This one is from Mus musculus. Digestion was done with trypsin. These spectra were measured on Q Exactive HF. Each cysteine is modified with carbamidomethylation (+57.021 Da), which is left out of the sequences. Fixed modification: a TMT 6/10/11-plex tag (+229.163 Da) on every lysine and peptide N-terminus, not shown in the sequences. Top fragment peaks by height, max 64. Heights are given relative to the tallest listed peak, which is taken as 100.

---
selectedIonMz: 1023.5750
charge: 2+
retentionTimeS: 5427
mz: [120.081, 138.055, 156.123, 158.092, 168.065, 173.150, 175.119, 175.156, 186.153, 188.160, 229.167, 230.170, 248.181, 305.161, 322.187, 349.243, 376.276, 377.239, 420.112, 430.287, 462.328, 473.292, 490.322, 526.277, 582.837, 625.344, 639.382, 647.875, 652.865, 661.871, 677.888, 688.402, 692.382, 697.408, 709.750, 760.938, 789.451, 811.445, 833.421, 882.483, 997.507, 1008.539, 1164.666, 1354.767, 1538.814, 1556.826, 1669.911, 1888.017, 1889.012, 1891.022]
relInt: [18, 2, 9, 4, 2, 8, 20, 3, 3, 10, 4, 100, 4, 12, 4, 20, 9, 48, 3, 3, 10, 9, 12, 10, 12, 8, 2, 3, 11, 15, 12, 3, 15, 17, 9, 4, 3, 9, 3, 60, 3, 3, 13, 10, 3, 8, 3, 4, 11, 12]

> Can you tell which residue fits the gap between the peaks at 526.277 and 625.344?
The gap is 99.067, which matches valine (V), residue mass 99.068.

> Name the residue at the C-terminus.
That is arginine (R).

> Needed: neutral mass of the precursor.
Applying (m/z − 1.00728) × 2 yields 2045.135 Da.

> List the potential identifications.
FISDKDASVVGFFR - 0.99

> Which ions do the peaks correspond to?
120.081 = imm. F, 158.092 = y1-NH3, 175.119 = y1, 230.170 = tag ion, 305.161 = y2-NH3, 322.187 = y2, 349.243 = a1, 377.239 = b1, 462.328 = a2, 473.292 = DK internal, 490.322 = b2, 526.277 = y4, 625.344 = y5, 652.865 = b8-H2O²⁺, 661.871 = b8²⁺, 677.888 = y10²⁺, 692.382 = b4, 760.938 = b10²⁺, 789.451 = b11²⁺, 811.445 = y7, 882.483 = y8, 997.507 = y9, 1164.666 = b6, 1354.767 = y10, 1538.814 = y12-H2O, 1556.826 = y12, 1669.911 = y13

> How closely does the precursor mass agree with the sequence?
The calculated m/z comes out at 1023.5749, for an error of +0.1 ppm.